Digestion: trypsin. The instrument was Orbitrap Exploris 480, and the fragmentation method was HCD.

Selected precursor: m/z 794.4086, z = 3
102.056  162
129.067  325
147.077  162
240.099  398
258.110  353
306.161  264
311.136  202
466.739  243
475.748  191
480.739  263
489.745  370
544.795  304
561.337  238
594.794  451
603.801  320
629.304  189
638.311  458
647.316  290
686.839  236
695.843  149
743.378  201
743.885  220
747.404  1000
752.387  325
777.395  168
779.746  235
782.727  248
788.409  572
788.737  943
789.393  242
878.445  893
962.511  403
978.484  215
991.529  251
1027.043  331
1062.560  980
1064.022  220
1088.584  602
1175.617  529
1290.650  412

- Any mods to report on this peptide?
  Negative.

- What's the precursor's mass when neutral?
  2380.204 Da; that is (m/z − 1.00728) times 3.

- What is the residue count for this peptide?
  It contains 22 residues.

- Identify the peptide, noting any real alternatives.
  EQAEGGRLHIDSPLMGESLVSR (99%)

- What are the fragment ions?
  m/z 102.056: a1
m/z 240.099: b2-H2O
m/z 258.110: b2
m/z 311.136: b3-H2O
m/z 480.739: b9-H2O^2
m/z 489.745: b9^2
m/z 544.795: y10^2
m/z 561.337: y5
m/z 594.794: b11-H2O^2
m/z 603.801: b11^2
m/z 638.311: b12-H2O^2
m/z 647.316: b12^2
m/z 686.839: b13-H2O^2
m/z 695.843: b13^2
m/z 743.378: b14-H2O^2
m/z 743.885: b14-H2O^2 13C
m/z 747.404: y7
m/z 752.387: b14^2
m/z 788.409: precursor-H2O^3
m/z 788.737: precursor-NH3^3
m/z 878.445: y8
m/z 962.511: y18^2
m/z 978.484: b9
m/z 991.529: y9
m/z 1027.043: y19^2
m/z 1062.560: y20^2
m/z 1088.584: y10
m/z 1175.617: y11
m/z 1290.650: y12

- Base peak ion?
  The peak at m/z 747.404 comes from y7, that is, the last 7 residues (GESLVSR), charge 1+.

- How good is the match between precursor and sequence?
  Calculated m/z 794.4008 implies an error of +9.8 ppm.

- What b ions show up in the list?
  b2, b9, b11, b12, b13 and b14.

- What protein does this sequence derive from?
  Uridine kinase (C3Y92_01190, A0A4P6HHG7, Solidesulfovibrio carbinolicus), residues 7 to 28.